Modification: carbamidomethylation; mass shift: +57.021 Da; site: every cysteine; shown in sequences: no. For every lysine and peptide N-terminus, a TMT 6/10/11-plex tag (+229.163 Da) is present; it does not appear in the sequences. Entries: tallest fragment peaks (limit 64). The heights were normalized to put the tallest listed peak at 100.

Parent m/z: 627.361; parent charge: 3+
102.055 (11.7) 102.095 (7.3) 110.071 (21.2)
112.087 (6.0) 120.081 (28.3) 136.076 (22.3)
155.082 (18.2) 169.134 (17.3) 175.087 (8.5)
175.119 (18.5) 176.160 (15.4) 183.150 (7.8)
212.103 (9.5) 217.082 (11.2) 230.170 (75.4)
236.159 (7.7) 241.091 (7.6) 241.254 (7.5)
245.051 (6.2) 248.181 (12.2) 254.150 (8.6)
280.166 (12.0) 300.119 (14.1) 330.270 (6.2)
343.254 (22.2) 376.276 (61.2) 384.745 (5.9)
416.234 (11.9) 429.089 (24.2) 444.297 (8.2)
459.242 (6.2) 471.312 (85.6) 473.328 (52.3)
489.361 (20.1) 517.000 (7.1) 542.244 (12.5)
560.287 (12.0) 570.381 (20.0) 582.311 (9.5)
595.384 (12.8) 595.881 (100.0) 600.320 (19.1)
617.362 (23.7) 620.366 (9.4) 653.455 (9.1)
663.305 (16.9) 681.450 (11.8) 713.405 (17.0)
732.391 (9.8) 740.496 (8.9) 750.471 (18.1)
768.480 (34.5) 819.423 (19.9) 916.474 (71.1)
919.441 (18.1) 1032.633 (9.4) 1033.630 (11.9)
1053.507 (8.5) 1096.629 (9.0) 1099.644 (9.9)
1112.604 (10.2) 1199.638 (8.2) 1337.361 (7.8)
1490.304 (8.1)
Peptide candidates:
1. LQPLSPVPSDIEISR [almost certain]
Mods: only the fixed ones | Source protein: Monofunctional C1-tetrahydrofolate synthase, mitochondrial (Mthfd1l, B2GUZ3) | Protein's organism: Rattus norvegicus | Observed mass: 1879.061 Da | Stretches of unproven order: P3-L4, P6-V7, I11-S14
Fragment assignments:
Imm-E	102.055
Imm-R-NH3	112.087
y(1)	175.119
cleaved tag	230.170
internal PSD	300.119
b(1)	343.254
b(2)	471.312
internal PSDIE	542.244
y(11)^2	600.320
y(5)	617.362
a(4)	653.455
b(4)	681.450
y(6)	732.391
b(5)-H2O	750.471
b(5)	768.480
y(7)	819.423
y(8)	916.474
y(10)	1112.604
y(11)	1199.638

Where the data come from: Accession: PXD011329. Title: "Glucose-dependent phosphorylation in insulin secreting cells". Species sampled: Rattus norvegicus. The study asks how glucose stimulation changes protein phosphorylation and kinase activity over time in insulin-secreting rat beta-cells. INS-1E cells were exposed to high glucose (16.7 mM) or kept at low glucose (2.5 mM) for 5, 30 and 60 min. Samples were TMT10plex-multiplexed, so each run holds several conditions, and both phospho-enriched and non-enriched fractions were analysed. Sample conditions: strain: INS-1E; material: cell lysate; medium: Krebs-Ringer bicarbonate HEPES buffer; multiplexed conditions: high glucose 16.7 mM and low glucose 2.5 mM at 5, 30 and 60 min. The digest was prepared with trypsin. The measurements were made on LTQ Orbitrap Elite.